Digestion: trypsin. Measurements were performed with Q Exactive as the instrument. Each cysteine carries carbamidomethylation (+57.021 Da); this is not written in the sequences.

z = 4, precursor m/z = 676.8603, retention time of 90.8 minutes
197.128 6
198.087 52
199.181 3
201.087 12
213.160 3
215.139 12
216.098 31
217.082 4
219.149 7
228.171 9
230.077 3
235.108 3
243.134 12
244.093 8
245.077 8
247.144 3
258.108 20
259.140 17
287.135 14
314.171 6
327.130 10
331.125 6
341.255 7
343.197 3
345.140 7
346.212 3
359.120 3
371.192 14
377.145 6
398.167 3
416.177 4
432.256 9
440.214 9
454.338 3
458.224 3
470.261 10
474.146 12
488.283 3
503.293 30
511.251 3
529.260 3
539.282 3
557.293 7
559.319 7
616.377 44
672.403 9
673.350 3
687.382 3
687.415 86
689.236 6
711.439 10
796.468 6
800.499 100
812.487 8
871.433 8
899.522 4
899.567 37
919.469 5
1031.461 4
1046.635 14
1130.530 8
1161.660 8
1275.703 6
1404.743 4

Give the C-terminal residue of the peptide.
Lysine [K].

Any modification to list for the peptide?
No, there is none to report.

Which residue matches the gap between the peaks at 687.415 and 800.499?
The separation is 113.084, consistent with leucine or isoleucine (L/I) at residue mass 113.084.

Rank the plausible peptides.
ASGAELVKITSQDENDFVLALAREK 99%

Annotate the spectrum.
internal IT-H2O at 197.128, b3-H2O at 198.087, internal AE at 201.087, internal LV at 213.160, internal IT at 215.139, b3 at 216.098, internal DE-CO at 217.082, internal FV-CO at 219.149, internal VK at 228.171, internal ND at 230.077, internal EL at 243.134, internal QD at 244.093, internal DE at 245.077, internal FV at 247.144, internal GAE at 258.108, a4 at 259.140, b4 at 287.135, internal AEL at 314.171, internal SQD at 331.125, internal LVK at 341.255, internal SGAE at 345.140, internal DEN at 359.120, internal GAEL at 371.192, internal NDF at 377.145, b5-H2O at 398.167, b5 at 416.177, y3 at 432.256, internal LVKI at 454.338, internal DEND at 474.146, y4 at 503.293, b6-H2O at 511.251, b6 at 529.260, y5 at 616.377, y6 at 687.415, y7 at 800.499, y8 at 899.567, y9 at 1046.635, y10 at 1161.660, y11 at 1275.703, y12 at 1404.743

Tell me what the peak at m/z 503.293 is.
The peak at m/z 503.293 comes from y4, that is, the last 4 residues (AREK), charge 1+.

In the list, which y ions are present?
y3, y4, y5, y6, y7, y8, y9, y10, y11 and y12.

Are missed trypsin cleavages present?
2, C-terminal to K8 and R23.